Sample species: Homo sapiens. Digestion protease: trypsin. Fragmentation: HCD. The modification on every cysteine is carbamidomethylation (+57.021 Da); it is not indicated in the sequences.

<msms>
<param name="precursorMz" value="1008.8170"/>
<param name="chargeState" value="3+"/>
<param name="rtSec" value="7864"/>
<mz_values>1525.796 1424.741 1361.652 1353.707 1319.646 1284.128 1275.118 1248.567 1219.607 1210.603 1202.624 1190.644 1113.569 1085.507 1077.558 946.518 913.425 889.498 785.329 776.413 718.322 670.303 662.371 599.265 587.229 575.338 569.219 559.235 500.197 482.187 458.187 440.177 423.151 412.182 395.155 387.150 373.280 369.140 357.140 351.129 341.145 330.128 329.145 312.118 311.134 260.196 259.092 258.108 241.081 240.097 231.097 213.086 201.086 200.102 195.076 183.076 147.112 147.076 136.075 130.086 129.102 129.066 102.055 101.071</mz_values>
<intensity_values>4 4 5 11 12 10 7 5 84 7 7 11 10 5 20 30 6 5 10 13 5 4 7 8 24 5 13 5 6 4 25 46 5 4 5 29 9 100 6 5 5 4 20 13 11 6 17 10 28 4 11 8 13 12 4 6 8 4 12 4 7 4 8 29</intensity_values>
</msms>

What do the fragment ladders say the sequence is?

Precursor at m/z 1008.8170 and 3+, hence neutral mass 3023.429 Da.

Beginning at water plus a proton (19.018), read the y ions from the C-terminus:
y1 147.112: +128.094 = K
y2 260.196: +113.084 = L/I
y3 373.280: +113.084 = L/I
y5 575.338: +202.058 = tentatively A + M, or D + S, order unknown
y6 662.371: +87.033 = S
y7 776.413: +114.042 = N
y8 889.498: +113.085 = L/I
y9 946.518: +57.020 = G
y10 1077.558: +131.040 = M
y11 1190.644: +113.086 = L/I
y12 1353.707: +163.063 = Y
y13 1424.741: +71.034 = A
y14 1525.796: +101.055 = T
MH+ - last y ion: 1498.64 = a gap (residues unknown)

b series read N-terminus first; origin at a proton (1.007):
b2 259.092: +258.085 = possibly E + E
b3 387.150: +128.058 = Q
b4 458.187: +71.037 = A
b5 587.229: +129.042 = E

Joining the ladders at b 587.229 and y 1525.796: 912.42 = a gap (residues unknown)

Putting the steps together: [258.085 Da]QAE[912.42 Da]TAYLMGLNS[202.058 Da]LLK. This is not a full sequence. Each L may be isoleucine.

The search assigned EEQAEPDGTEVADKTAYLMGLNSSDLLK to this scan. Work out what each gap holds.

EE accounts for the 258.085 gap (calc. 258.085).
PDGTEVADK accounts for the 912.42 gap (calc. 912.419).
SD accounts for the 202.058 gap (calc. 202.059).
Whole peptide: calculated 3023.428 Da, measured 3023.429.

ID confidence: firm
Fragment assignments: 101.071 -> immonium Q | 102.055 -> a_1 | 129.102 -> y_1-H2O | 130.086 -> y_1-NH3 | 136.075 -> immonium Y | 147.112 -> y_1 | 183.076 -> internal AE-H2O | 200.102 -> internal QA | 201.086 -> internal AE | 213.086 -> internal PD | 231.097 -> a_2 | 240.097 -> internal EQ-H2O | 241.081 -> b_2-H2O | 258.108 -> internal EQ | 259.092 -> b_2 | 260.196 -> y_2 | 311.134 -> internal EQA-H2O | 329.145 -> internal EQA | 369.140 -> b_3-H2O | 373.280 -> y_3 | 387.150 -> b_3 | 440.177 -> b_4-H2O | 458.187 -> b_4 | 500.197 -> internal PDGTE | 559.235 -> a_5 | 569.219 -> b_5-H2O | 575.338 -> y_5 | 587.229 -> b_5 | 599.265 -> internal PDGTEV | 662.371 -> y_6 | 776.413 -> y_7 | 889.498 -> y_8 | 946.518 -> y_9 | 1077.558 -> y_10 | 1113.569 -> y_21^2+ | 1190.644 -> y_11 | 1210.603 -> y_23-H2O^2+ | 1219.607 -> y_23^2+ | 1275.118 -> y_24-H2O^2+ | 1284.128 -> y_24^2+ | 1319.646 -> y_25^2+ | 1353.707 -> y_12 | 1424.741 -> y_13 | 1525.796 -> y_14